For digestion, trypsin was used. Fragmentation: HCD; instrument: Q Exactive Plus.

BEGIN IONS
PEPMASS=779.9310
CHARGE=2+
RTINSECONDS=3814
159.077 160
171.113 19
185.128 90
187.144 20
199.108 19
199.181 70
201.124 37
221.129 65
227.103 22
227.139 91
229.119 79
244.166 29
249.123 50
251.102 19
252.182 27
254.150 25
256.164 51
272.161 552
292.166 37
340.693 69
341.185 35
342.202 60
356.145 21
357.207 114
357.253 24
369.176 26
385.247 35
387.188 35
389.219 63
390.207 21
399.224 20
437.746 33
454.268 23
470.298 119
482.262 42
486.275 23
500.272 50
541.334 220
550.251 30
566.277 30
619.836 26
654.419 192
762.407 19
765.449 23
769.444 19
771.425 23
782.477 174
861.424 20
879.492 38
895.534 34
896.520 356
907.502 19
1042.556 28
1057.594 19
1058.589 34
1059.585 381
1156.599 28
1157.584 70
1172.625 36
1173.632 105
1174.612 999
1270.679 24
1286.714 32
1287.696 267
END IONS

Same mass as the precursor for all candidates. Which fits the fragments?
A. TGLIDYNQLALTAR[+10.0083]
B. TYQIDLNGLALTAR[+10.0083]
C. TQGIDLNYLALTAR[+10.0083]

It is A, TGLIDYNQLALTAR[+10.0083]. Count of matched b and y ions: 14 for A, 6 for B and 6 for C.

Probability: 0.99
Assignments: y10 (1174.612), b3 (272.161), y9 (1059.585), y8 (896.520), y11 (1287.696), y5 (541.334), y6 (654.419), y7 (782.477), b2 (159.077), y4 (470.298), y1 (185.128), internal ID (229.119), y10-NH3 (1157.584), internal LID (342.202), y2 (256.164), b5 (500.272), b5-H2O (482.262), y8-NH3 (879.492), internal ID-CO (201.124), b4 (385.247), a3 (244.166), y10-H2O (1156.599), y9-NH3 (1042.556), b3-H2O (254.150), y11-NH3 (1270.679), a4 (357.253), y7-NH3 (765.449), internal GLID (399.224), internal GL (171.113)